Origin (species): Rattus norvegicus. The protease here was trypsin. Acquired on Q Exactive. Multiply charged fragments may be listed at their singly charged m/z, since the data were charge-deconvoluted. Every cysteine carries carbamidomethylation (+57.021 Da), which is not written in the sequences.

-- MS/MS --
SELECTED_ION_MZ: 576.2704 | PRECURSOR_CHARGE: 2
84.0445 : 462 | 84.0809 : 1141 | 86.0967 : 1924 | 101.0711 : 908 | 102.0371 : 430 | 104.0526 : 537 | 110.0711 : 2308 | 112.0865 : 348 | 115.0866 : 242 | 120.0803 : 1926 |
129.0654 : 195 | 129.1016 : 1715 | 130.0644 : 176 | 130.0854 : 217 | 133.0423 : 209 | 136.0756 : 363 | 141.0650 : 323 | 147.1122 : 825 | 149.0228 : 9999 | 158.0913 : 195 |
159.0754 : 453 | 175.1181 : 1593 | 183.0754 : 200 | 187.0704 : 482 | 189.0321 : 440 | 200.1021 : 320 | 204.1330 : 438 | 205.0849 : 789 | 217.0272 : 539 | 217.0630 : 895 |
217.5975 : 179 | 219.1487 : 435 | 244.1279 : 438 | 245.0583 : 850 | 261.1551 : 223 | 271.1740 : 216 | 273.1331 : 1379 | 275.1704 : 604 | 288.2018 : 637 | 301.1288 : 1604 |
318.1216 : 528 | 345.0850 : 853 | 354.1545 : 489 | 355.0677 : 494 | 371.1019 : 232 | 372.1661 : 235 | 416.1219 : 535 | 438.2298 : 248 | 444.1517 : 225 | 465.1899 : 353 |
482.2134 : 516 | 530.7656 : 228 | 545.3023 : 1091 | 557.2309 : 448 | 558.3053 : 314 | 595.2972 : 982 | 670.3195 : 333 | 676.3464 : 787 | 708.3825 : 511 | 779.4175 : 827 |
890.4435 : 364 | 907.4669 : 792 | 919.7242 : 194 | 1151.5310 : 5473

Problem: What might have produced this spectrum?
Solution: M[Oxidation]D[Dehydrated]QAIIFCR (confidence 90%)

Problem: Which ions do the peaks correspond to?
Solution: 1151.5310: parent+, 120.0803: F immonium, 86.0967: L/I immonium, 175.1181: y1+, 595.2972: y4+, 101.0711: Q immonium, 217.0630: a2+, 245.0583: b2+, 779.4175: y6+, 907.4669: y7+, 104.0526: M immonium, 318.1216: y2-NH3+, 482.2134: y3+, 708.3825: y5+, 84.0445: Q-NH3 immonium, 557.2309: b5+, 890.4435: y7-NH3+, 465.1899: y3-NH3+, 112.0865: R-NH3 immonium, 670.3195: b6+, 444.1517: b4+, 133.0423: C(cam) immonium, 158.0913: y1-NH3+

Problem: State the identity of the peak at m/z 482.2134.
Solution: m/z 482.2134, ion y3+, the last 3 residues (FCR), charge 1+.

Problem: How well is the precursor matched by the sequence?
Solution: The error is -0.1 ppm, given a calculated m/z of 576.2704.

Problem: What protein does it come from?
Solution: ATP-dependent RNA helicase DDX1 (Ddx1, Q641Y8), residues 506 to 514.

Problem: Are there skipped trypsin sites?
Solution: Zero missed sites.